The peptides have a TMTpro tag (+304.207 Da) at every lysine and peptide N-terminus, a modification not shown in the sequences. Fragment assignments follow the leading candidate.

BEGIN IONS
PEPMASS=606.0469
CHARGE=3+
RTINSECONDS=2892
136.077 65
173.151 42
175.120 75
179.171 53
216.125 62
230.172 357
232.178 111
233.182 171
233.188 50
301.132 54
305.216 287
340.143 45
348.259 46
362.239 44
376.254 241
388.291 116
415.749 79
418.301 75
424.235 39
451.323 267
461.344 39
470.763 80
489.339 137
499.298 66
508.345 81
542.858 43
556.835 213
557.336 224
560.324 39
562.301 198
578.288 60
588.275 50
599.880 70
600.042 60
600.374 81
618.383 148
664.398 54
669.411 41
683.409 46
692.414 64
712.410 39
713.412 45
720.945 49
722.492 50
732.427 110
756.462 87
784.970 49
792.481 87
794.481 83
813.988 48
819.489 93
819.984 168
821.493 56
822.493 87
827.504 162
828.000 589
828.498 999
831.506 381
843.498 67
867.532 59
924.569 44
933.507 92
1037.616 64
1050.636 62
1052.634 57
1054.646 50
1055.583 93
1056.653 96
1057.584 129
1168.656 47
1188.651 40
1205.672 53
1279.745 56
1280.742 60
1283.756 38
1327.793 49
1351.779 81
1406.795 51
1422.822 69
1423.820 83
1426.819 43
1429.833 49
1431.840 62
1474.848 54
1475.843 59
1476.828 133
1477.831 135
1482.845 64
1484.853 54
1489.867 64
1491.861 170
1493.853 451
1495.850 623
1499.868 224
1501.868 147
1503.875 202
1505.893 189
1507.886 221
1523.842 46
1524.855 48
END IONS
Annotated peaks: {"y1": 451.323, "y4²⁺": 542.858, "y5²⁺": 599.880, "y6": 1327.793, "y6²⁺": 664.398, "y7²⁺": 720.945, "b1": 376.254, "b2": 489.339, "b3": 618.383, "b4": 732.427, "b6": 933.507, "b7²⁺": 683.409, "a1": 348.259, "a2": 461.344, "p-H2O³⁺": 600.042, "p-NH3³⁺": 600.374, "tag ion": 305.216}
Possible peptides:
#1 ALENSNKK (good)
Elemental formula: C61[13C]21H141N15[15N]6O23
Calculated mass: 1815.1036 Da
Error: +8.4 ppm
Share of listed intensity explained: 16%
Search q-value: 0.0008
Organism: Mus musculus
Neutral mass: 1815.119 Da

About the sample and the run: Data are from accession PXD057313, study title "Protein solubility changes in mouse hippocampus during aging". The specimen is from Mus musculus. Sample conditions: run type: fraction series; material: hippocampus; fraction: 9. Peptides were produced with trypsin as the protease. Note that the data were acquired on Orbitrap Exploris 480 with HCD fragmentation.